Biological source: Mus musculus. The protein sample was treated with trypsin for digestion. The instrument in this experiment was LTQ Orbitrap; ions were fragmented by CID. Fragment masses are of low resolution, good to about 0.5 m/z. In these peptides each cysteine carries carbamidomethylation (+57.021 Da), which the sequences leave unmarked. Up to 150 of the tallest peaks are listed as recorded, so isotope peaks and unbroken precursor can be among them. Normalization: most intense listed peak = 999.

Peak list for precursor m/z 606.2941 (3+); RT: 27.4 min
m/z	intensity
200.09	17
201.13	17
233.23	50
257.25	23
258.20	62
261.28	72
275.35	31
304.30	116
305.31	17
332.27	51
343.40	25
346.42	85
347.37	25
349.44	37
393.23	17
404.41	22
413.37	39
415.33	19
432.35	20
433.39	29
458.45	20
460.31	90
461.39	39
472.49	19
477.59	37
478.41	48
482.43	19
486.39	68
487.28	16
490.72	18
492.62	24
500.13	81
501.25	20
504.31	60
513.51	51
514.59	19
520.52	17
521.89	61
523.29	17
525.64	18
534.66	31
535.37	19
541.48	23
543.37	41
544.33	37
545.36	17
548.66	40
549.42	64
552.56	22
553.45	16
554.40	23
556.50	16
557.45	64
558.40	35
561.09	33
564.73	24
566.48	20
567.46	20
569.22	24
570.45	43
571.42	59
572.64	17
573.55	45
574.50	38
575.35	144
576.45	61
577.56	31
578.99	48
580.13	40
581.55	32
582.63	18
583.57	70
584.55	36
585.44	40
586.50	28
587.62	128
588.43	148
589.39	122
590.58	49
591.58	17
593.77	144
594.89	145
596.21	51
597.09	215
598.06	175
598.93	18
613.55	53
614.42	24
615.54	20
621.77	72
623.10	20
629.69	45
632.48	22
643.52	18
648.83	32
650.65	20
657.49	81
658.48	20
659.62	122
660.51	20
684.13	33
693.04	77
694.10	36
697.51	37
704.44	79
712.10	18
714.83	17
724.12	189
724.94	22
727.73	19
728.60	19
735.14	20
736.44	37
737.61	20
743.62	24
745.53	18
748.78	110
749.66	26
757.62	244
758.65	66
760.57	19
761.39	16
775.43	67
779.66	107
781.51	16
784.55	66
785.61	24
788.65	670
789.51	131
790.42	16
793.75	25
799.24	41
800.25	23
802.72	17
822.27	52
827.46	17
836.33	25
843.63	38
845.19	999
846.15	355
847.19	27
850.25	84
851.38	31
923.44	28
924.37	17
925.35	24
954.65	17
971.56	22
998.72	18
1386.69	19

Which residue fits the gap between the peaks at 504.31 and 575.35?
The gap equals 71.04 and corresponds to alanine (A), which has a residue mass of 71.04.

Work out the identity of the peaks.
845.19 = y15^2+ | 788.65 = y14^2+ | 757.62 = b14^2+ | 724.12 = y13^2+ | 575.35 = y5 | 659.62 = y12^2+ | 304.30 = y2 | 748.78 = b14-18^2+ or b14-17^2+ | 779.66 = y14-18^2+ | 657.49 = b12^2+ | 500.13 = b4 | 704.44 = y6 | 775.43 = y7 | 576.45 = y5 isotope | 504.31 = y4 | 433.39 = y3 | 971.56 = b8 | 501.25 = b4 isotope

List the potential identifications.
KLEEDRAEAAEAAEER
Est. probability: 99%
Alternatives: none found

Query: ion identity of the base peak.
m/z: 845.19 | Ion: y15^2+ | Description: the last 15 residues (LEEDRAEAAEAAEER), charge 2+

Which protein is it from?
Hamartin (Tsc1, Q9EP53), residues 974 to 989.

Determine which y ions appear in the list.
y2, y3, y4, y5, y6, y7, y12, y13, y14 and y15.